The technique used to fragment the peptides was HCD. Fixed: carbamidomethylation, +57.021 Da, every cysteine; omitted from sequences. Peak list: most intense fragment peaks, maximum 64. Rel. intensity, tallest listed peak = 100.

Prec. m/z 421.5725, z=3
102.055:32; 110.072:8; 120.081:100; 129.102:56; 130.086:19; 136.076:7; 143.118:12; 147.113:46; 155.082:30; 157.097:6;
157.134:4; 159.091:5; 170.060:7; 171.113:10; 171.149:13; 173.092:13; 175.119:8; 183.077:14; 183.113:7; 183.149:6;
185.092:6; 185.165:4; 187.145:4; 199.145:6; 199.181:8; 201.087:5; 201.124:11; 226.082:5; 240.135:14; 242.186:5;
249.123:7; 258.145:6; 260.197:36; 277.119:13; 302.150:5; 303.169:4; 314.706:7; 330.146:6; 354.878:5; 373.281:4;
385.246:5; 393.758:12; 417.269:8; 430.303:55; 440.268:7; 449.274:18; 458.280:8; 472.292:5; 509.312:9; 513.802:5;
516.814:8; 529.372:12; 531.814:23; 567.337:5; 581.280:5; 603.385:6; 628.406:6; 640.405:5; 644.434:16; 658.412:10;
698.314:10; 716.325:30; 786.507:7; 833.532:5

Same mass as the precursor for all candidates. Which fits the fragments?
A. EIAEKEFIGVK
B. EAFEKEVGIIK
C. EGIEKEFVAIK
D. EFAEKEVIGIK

Option B. Matched fragment ions of the b and y series: 2 for A, 13 for B, 4 for C and 10 for D.

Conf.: 99%
Fragment annotation:
102.055,a1
120.081,imm F
129.102,y1-H2O
130.086,y1-NH3
143.118,internal-GI-CO
147.113,y1
157.097,internal-VG
171.113,internal-GI
173.092,a2
183.077,b2-H2O
187.145,y3++
201.087,b2
240.135,internal-EK-H2O
242.186,y2-H2O
249.123,internal-FE-CO
258.145,internal-EK
260.197,y2
277.119,internal-FE
330.146,b3-H2O
354.878,y9+++
373.281,y3
385.246,y7-NH3++
393.758,y7++
430.303,y4
449.274,y8-H2O++
458.280,y8++
529.372,y5
531.814,y9++
567.337,y10++
640.405,y6-H2O
658.412,y6
716.325,b6-H2O
786.507,y7